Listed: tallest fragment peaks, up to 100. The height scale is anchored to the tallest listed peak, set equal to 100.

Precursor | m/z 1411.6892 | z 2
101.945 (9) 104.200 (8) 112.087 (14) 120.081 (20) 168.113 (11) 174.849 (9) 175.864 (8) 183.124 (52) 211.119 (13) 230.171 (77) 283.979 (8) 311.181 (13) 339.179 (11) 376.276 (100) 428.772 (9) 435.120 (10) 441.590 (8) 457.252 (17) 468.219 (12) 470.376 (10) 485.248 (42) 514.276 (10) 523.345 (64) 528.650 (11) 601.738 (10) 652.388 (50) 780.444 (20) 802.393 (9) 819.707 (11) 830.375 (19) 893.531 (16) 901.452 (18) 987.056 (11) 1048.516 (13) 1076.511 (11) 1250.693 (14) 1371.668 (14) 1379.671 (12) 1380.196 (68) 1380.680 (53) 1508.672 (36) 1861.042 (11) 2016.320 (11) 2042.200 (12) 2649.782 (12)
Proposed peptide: RAGAEGSSNVFSM(+15.99)FDQTQIQEFK(+229.16) - strong
Modifications: oxidation on M13 and a TMT 6/10/11-plex tag on K23
Chemical formula: C119[13C]4H189N32[15N]O41S
Precursor mass error: +3.3 ppm
Explained intensity: 56%
From protein: Myosin regulatory light chain 11 (Myl11, P97457)
Protein positions: 9-31
Peak annotations:
  376.276 y1
  230.171 whole tag
  523.345 y2
  652.388 y3
  485.248 b5
  1508.672 b15-CH4SO
  120.081 immonium F
  780.444 y4
  830.375 b9
  457.252 a5
  893.531 y5
  112.087 immonium R-NH3
  1250.693 y8
  211.119 b2-NH3
  1048.516 a11
  468.219 b5-NH3
  1076.511 b11
  339.179 b4-NH3

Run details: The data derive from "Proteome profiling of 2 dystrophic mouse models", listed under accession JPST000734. Sample origin: Mus musculus. The sample: strain: C57BL/6 background; material: tibialis anterior muscle; health: mixed: healthy and Duchenne muscular dystrophy models; time: 16 weeks of age; multiplexed genotypes: wild type, mdx, mdx52 (3 mice each); fraction: IEF fraction 57. Proteolysis was carried out with trypsin. Acquired on Q Exactive with HCD.